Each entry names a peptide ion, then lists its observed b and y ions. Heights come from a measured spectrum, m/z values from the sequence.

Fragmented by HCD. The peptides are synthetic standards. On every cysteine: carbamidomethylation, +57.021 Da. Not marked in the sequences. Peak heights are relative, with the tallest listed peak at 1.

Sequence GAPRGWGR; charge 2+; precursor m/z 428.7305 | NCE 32
(129.0659 0.17)(b2) (175.1190 1.00)(y1) (226.1186 0.12)(b3) (364.7012 0.18)(y6++) (382.2197 0.12)(b4) (400.2197 0.07)(y7++) (475.2412 0.33)(y4) (631.3423 0.13)(y5) (682.3420 0.15)(b7)

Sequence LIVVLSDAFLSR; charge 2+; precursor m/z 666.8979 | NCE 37
(175.1190 0.12)(y1) (227.1754 1.00)(b2) (262.1510 0.06)(y2) (326.2438 0.43)(b3) (375.2350 0.05)(y3) (425.3122 0.07)(b4) (522.3035 0.07)(y4) (593.3406 0.59)(y5) (708.3675 0.16)(y6) (795.3995 0.59)(y7)
(908.4836 0.69)(y8) (1007.5520 0.52)(y9) (1106.6205 0.49)(y10) (1219.7045 0.02)(y11)

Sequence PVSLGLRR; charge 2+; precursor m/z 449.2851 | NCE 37
(175.1190 1.00)(y1) (197.1284 0.43)(b2) (251.1664 0.01)(y4++) (284.1605 0.23)(b3) (307.7085 0.06)(y5++) (331.2201 0.03)(y2) (351.2245 0.18)(y6++) (400.7587 0.20)(y7++) (444.3041 0.02)(y3) (454.2660 0.02)(b5)
(501.3256 0.18)(y4) (614.4097 0.09)(y5) (701.4417 0.48)(y6) (723.4512 0.10)(b7) (800.5101 0.18)(y7)

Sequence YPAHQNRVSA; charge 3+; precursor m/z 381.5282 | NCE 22
(177.0870 0.01)(y2) (235.1133 0.01)(b4++) (261.1234 0.01)(b2) (337.6826 0.02)(y6++) (406.2121 0.10)(y7++) (434.2146 0.01)(b7++) (441.7307 0.10)(y8++) (483.7488 0.01)(b8++) (490.2570 1.00)(y9++) (527.2649 0.01)(b9++)
(546.2994 0.02)(y5) (674.3580 0.05)(y6) (811.4169 0.02)(y7)

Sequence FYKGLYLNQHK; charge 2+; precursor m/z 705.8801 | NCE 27
(147.1128 0.06)(y1) (284.1717 0.11)(y2) (311.1390 0.14)(b2) (412.2303 0.04)(y3) (439.2340 0.06)(b3) (458.2560 0.01)(y7++) (486.7667 0.04)(y8++) (496.2554 0.12)(b4) (500.2686 0.01)(b8++) (526.2732 0.14)(y4)
(550.8142 1.00)(y9++) (609.3395 0.17)(b5) (632.3458 0.25)(y10++) (632.8273 0.21)(b10++) (639.3573 0.17)(y5) (772.4028 0.07)(b6) (802.4206 0.37)(y6) (885.4869 0.06)(b7) (915.5047 0.12)(y7) (972.5261 0.86)(y8)
(999.5298 0.02)(b8) (1100.6211 0.25)(y9) (1127.5884 0.06)(b9) (1263.6844 0.01)(y10) (1264.6473 0.05)(b10)

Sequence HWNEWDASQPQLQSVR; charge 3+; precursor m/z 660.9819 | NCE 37
(175.1190 0.14)(y1) (274.1874 0.03)(y2) (284.1191 0.01)(b4++) (324.1455 0.24)(b2) (361.2194 0.10)(y3) (377.1588 0.03)(b5++) (414.2403 0.13)(y7++) (434.6723 0.02)(b6++) (438.1884 0.05)(b3) (470.1908 0.01)(b7++)
(489.2780 0.14)(y4) (513.7068 0.01)(b8++) (567.2310 0.26)(b4) (602.3621 0.27)(y5) (730.4206 0.15)(y6) (753.3104 0.08)(b5) (827.4734 1.00)(y7) (868.3373 0.27)(b6) (955.5320 0.03)(y8) (1026.4064 0.02)(b8)
(1042.5640 0.04)(y9) (1113.6011 0.01)(y10) (1154.4650 0.02)(b9) (1228.6281 0.01)(y11)

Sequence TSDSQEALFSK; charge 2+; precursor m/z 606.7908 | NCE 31
(147.1128 0.37)(y1) (189.0870 0.76)(b2) (234.1448 0.51)(y2) (304.1139 0.23)(b3) (381.2133 0.66)(y3) (391.1460 0.11)(b4) (455.2375 0.07)(y8++) (494.2973 0.28)(y4) (519.2045 0.05)(b5) (556.2669 0.06)(y10++)
(565.3344 0.42)(y5) (694.3770 0.56)(y6) (719.2842 0.04)(b7) (822.4356 0.29)(y7) (909.4677 0.57)(y8) (1024.4945 1.00)(y9) (1111.5266 0.24)(y10)

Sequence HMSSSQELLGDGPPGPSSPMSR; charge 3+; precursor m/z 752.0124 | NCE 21
(175.1190 0.02)(y1) (262.1510 0.04)(y2) (269.1067 0.02)(b2) (381.1842 0.12)(y7++) (394.1556 0.07)(b7++) (450.6976 0.21)(b8++) (458.2213 0.04)(y9++) (490.2442 0.20)(y4) (506.7477 1.00)(y10++) (507.2397 0.57)(b9++)
(535.2584 0.27)(y11++) (535.7504 0.16)(b10++) (577.2762 0.07)(y5) (592.7719 0.04)(y12++) (593.2639 0.04)(b11++) (621.2826 0.15)(y13++) (621.7746 0.16)(b12++) (658.2614 0.03)(b6) (670.3010 0.08)(b13++) (677.8246 0.08)(y14++)
(718.8274 0.03)(b14++) (747.3381 0.07)(b15++) (761.3610 0.25)(y7) (787.3040 0.20)(b7) (818.3825 0.13)(y8) (839.3805 0.02)(b17++) (882.8965 0.03)(b18++) (900.3880 0.30)(b8) (915.4353 0.41)(y9) (996.9431 0.02)(b20++)
(1012.4880 0.21)(y10) (1013.4720 0.25)(b9) (1069.5095 0.09)(y11) (1070.4935 0.08)(b10) (1184.5365 0.04)(y12) (1185.5205 0.16)(b11) (1241.5579 0.17)(y13) (1242.5419 0.50)(b12) (1354.6420 0.04)(y14) (1493.6689 0.03)(b15)

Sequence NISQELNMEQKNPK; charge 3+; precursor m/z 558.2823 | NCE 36
(147.1128 0.30)(y1) (228.1343 0.62)(b2) (244.1656 1.00)(y2) (315.1663 0.05)(b3) (358.2085 0.47)(y3) (437.7262 0.05)(y7++) (486.3035 0.25)(y4) (551.2897 0.19)(y9++) (572.2675 0.04)(b5) (614.3621 0.29)(y5)
(615.8110 0.15)(y10++) (679.8403 0.04)(y11++) (723.3563 0.37)(y12++) (743.4046 0.45)(y6) (874.4451 0.44)(y7) (988.4880 0.65)(y8) (1101.5721 0.41)(y9) (1230.6147 0.32)(y10)

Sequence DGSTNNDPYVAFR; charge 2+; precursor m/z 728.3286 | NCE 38
(173.0557 0.07)(b2) (175.1190 0.24)(y1) (260.0877 0.04)(b3) (322.1874 0.10)(y2) (376.7081 0.02)(y6++) (393.2245 0.29)(y3) (492.2929 0.11)(y4) (655.3562 0.07)(y5) (752.4090 1.00)(y6) (867.4359 0.06)(y7)
(981.4789 0.05)(y8) (1095.5217 0.05)(y9) (1196.5695 0.01)(y10)

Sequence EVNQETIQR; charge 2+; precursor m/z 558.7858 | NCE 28
(175.1190 0.20)(y1) (229.1183 0.24)(b2) (259.1583 0.01)(y4++) (303.1775 0.54)(y2) (343.1612 0.09)(b3) (387.7089 0.07)(y6++) (416.2616 0.38)(y3) (444.7303 0.37)(y7++) (471.2198 0.05)(b4) (494.2645 0.04)(y8++)
(517.3093 0.96)(y4) (600.2624 0.05)(b5) (646.3519 1.00)(y5) (701.3101 0.02)(b6) (774.4105 0.43)(y6) (888.4534 0.87)(y7)

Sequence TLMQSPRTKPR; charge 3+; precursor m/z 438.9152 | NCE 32
(175.1190 0.06)(y1) (215.1390 0.06)(b2) (272.1717 0.01)(y2) (377.7378 0.02)(y6++) (400.2667 0.01)(y3) (421.2538 0.05)(y7++) (485.2831 0.16)(y8++) (501.3144 0.01)(y4) (522.2869 0.01)(b9++) (550.8033 1.00)(y9++)
(570.8134 0.01)(b10++) (607.3453 0.14)(y10++) (754.4683 0.01)(y6) (814.4240 0.01)(b7)

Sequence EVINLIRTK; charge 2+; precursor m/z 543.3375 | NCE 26
(147.1128 0.04)(y1) (229.1183 0.58)(b2) (248.1605 0.09)(y2) (315.7185 0.01)(y5++) (342.2024 0.12)(b3) (372.7400 0.12)(y6++) (404.2616 0.24)(y3) (419.7609 0.01)(b7++) (429.2820 0.82)(y7++) (456.2453 0.13)(b4)
(470.2847 0.01)(b8++) (478.8162 0.17)(y8++) (517.3456 0.51)(y4) (569.3293 0.11)(b5) (630.4297 0.31)(y5) (682.4134 0.02)(b6) (744.4727 1.00)(y6) (838.5145 0.09)(b7) (857.5567 0.74)(y7) (939.5622 0.05)(b8)
(956.6251 0.02)(y8)